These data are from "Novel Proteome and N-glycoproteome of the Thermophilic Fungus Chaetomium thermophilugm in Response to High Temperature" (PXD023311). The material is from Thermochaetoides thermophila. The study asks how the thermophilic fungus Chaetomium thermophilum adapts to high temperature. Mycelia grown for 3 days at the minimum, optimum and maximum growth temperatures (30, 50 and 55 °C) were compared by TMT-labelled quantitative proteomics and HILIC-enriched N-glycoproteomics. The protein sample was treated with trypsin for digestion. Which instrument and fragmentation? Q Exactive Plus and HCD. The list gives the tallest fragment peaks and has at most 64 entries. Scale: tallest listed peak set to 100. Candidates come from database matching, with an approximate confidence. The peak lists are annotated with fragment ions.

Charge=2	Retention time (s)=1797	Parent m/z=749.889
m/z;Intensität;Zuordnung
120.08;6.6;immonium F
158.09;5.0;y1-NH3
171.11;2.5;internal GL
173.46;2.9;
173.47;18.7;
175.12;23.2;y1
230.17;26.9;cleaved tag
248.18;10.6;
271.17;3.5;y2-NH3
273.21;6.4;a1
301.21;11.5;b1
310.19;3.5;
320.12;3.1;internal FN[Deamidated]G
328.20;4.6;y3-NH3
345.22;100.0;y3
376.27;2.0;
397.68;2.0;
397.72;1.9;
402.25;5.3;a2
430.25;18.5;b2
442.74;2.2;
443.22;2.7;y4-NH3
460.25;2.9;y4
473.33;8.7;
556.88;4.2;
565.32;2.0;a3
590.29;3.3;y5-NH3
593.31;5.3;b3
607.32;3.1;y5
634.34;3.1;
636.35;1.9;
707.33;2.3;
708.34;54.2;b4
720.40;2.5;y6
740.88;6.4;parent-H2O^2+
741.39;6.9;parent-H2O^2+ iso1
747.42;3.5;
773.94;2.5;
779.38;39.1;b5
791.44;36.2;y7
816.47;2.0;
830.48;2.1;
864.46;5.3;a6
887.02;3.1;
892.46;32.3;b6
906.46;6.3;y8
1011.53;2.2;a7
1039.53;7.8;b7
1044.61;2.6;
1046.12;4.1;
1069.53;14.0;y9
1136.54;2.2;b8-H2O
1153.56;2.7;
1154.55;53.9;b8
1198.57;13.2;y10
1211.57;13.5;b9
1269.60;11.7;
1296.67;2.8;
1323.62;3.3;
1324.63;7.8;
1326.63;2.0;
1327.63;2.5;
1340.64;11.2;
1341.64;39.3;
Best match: [TMT6plex]-AEYDAIFN[Deamidated]GLR [confident]
Intensity explained: 76% | Cleavages seen: 10 of 10 | Observed mass: 1497.763 Da | Residues whose order the peaks leave open: none